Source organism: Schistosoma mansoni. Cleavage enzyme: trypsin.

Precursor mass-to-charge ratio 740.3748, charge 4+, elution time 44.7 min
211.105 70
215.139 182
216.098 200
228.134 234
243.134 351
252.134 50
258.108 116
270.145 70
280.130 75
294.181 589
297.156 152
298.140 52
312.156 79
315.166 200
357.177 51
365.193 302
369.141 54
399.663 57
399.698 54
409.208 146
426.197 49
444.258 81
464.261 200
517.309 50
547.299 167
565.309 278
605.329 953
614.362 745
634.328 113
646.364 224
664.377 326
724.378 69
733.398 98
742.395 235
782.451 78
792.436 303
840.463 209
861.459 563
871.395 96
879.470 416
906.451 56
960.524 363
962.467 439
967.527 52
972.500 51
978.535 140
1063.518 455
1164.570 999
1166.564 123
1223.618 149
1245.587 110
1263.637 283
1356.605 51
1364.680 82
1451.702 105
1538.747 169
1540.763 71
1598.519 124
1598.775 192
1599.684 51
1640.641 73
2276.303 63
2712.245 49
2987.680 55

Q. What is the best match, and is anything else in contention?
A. VQHVTVQSVQSVQSSTVTTGYHPVDFK (probable)

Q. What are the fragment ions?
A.
y10	1164.570
y5	605.329
y2	294.181
b8-H2O	861.459
y9	1063.518
y8	962.467
b8	879.470
b9-H2O	960.524
b6	664.377
b7	792.436
b3	365.193
y11	1263.637
b5	565.309
y6	742.395
b2	228.134
b6-H2O	646.364
int(QS)	216.098
b4	464.261
int(VQS)	315.166
y14	1538.747
b5-H2O	547.299
int(VQS-H2O)	297.156
y3	409.208
b9	978.535
y12	1364.680
int(PVD)	312.156
b2-NH3	211.105
y6-H2O	724.378

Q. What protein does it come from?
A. Filamin (A0A5K4E8T7), residues 1739 to 1765; it is shared, with other genes numbering 4.

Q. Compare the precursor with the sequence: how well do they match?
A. That is an error of -6.1 ppm, since the calculated m/z is 740.3794.

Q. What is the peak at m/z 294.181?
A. You are looking at y2 at m/z 294.181, which corresponds to the last 2 residues (FK), charge 1+.